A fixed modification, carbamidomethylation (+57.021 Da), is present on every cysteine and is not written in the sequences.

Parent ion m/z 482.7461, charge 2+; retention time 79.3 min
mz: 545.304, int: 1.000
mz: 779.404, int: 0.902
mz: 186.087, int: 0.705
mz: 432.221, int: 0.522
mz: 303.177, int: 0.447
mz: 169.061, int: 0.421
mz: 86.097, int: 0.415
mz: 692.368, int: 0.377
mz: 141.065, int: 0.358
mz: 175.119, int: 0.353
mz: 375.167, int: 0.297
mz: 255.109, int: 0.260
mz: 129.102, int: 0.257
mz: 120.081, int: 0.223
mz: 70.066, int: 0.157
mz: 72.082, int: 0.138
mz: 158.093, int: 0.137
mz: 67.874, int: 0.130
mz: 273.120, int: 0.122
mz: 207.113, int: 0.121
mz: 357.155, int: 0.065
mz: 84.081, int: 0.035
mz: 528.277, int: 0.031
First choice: ANSFLEQR
P(correct): 0.99
Molecular formula: C41H65N13O14 | Calculated monoisotopic mass: 963.4774 Da | Precursor error: +0.3 ppm | Share of listed intensity explained: 79% | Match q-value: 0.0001 | Measured neutral mass: 963.478 Da | Order not fixed by the main ion series: A1-N2
Fragment ions:
* 175.119 = y(1)
* 303.177 = y(2)
* 432.221 = y(3)
* 545.304 = y(4)
* 692.368 = y(5)
* 779.404 = y(6)
* 186.087 = b(2)
* 273.120 = b(3)
* 528.277 = y(4)-NH3
* 169.061 = b(2)-NH3
* 255.109 = b(3)-H2O
* 158.093 = a(2)
* 86.097 = imm L/I
* 120.081 = imm F

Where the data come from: The material is from Pseudomonas putida KT2440. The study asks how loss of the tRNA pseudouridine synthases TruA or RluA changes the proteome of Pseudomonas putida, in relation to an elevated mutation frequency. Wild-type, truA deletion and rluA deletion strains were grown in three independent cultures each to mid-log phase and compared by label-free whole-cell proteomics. The sample: strain: PaW85 (KT2440 isogenic); material: whole cells; genotype: truA deletion; medium: M9 glucose + casamino acids; time: mid-log phase. For digestion, trypsin was used. MS instrument: LTQ Orbitrap XL.